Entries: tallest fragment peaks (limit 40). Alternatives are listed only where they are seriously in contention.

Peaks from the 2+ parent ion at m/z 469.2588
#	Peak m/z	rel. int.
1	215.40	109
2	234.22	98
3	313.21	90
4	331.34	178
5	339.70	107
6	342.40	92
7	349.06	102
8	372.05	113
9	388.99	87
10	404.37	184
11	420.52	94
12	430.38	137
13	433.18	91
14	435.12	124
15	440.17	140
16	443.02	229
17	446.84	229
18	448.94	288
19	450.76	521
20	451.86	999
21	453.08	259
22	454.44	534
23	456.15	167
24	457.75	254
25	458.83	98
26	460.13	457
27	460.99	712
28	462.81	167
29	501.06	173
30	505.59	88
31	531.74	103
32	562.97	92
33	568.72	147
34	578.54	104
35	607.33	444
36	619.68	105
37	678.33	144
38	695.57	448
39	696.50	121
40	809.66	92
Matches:
#1 IEQHVPSK (confidence 95%)
Modified residues: none | Chemical formula: C41H68N12O13 | Calculated mass: 936.5029 Da | Mass error: +0.2 ppm | Backbone bonds with an ion: 4 of 7 | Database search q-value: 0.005
Peak identities:
parent-H2O 2+ 460.13
y6 695.57
b5 607.33
y3 331.34
y4 430.38
y6 13C 696.50
y2 234.22
y3-H2O 313.21

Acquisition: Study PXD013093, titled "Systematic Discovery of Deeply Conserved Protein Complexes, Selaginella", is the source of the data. Taxon: Selaginella moellendorffii. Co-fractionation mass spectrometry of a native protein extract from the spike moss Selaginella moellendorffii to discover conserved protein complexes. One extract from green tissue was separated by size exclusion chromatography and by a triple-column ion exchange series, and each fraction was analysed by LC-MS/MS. The protein sample was treated with trypsin for digestion. Instrument | Orbitrap Fusion Lumos. Fragment m/z values are accurate only to about 0.5.